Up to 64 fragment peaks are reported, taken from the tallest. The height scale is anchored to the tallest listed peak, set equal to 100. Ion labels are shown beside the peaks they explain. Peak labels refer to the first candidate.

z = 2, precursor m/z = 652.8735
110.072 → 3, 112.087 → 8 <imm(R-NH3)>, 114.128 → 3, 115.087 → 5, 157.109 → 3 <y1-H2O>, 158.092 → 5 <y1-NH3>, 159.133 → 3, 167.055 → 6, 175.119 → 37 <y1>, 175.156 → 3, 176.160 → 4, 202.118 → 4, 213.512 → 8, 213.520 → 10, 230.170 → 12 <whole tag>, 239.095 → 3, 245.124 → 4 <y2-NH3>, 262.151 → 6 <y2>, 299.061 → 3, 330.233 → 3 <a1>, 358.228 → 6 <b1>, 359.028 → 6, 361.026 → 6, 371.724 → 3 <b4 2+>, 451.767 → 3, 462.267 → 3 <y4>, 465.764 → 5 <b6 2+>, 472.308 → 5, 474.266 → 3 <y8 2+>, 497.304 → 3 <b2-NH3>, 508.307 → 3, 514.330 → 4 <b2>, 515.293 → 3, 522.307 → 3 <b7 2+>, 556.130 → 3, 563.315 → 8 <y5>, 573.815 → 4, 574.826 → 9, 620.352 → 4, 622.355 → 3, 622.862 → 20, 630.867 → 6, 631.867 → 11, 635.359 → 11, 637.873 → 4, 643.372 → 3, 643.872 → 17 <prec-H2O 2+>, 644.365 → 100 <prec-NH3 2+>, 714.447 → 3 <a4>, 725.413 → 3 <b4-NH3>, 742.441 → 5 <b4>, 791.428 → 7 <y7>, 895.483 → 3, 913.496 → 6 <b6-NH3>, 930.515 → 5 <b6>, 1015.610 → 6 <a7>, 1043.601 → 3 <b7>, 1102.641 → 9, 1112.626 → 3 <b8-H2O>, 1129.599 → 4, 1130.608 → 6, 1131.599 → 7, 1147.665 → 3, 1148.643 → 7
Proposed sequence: [TMT6plex]-QRVETSISR (confidence 99%)
Modified residues: a TMT 6/10/11-plex tag on the N-terminus
Chemical formula: C51[13C]4H98N17[15N]O18
Calculated mass: 1303.7411 Da
Intensity explained: 58%
Backbone bonds with an ion: 7 of 8
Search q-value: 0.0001
Observed mass: 1303.732 Da

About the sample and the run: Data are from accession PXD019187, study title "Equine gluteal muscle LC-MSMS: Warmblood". The sample is from Equus caballus. Experimental condition: strain: Warmblood; material: gluteus medius muscle; mixed groups: myofibrillar myopathy and control horses in one TMT10 set; extract: RIPA buffer protein extract, tryptic peptides. Proteins were proteolysed with trypsin. Source instrument: Q Exactive HF.